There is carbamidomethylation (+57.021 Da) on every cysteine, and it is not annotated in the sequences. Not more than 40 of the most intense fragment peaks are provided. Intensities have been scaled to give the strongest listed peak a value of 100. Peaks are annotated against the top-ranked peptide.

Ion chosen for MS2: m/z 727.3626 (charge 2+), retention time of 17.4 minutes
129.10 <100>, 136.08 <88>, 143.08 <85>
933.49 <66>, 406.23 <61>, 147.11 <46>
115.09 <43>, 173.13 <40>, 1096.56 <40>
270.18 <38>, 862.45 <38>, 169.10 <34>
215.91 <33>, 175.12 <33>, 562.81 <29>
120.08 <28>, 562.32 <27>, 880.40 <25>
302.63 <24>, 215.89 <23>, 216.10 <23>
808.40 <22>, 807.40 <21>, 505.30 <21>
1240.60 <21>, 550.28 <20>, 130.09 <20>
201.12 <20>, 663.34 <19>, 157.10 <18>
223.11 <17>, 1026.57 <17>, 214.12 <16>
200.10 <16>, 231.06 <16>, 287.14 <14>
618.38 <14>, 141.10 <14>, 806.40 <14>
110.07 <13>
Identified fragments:
115.09,a2
129.10,y1-H2O
130.09,y1-NH3
136.08,imm. Y
143.08,b2
147.11,y1
200.10,internal AAG
201.12,y2-NH3
214.12,b3
216.10,internal AGS
287.14,internal AAGS
406.23,y4
505.30,y5
618.38,y6
862.45,y8
933.49,y9
1096.56,y10
1240.60,y12
Likeliest peptide: AAAGSYADELVSTAK
How sure: 99%
Modified residues: none
Chemical formula: C62H100N16O24
Monoisotopic mass: 1452.7096 Da
Intensity explained: 58%
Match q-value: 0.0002
Measured neutral mass: 1452.711 Da

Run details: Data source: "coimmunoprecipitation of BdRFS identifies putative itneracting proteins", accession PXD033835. Source organism: Brachypodium distachyon. Sample details: material: leaf; health: healthy; extract: co-immunoprecipitation eluate, in-gel trypsin digest. Digestion: trypsin. MS/MS on Q Exactive HF, fragmentation by HCD.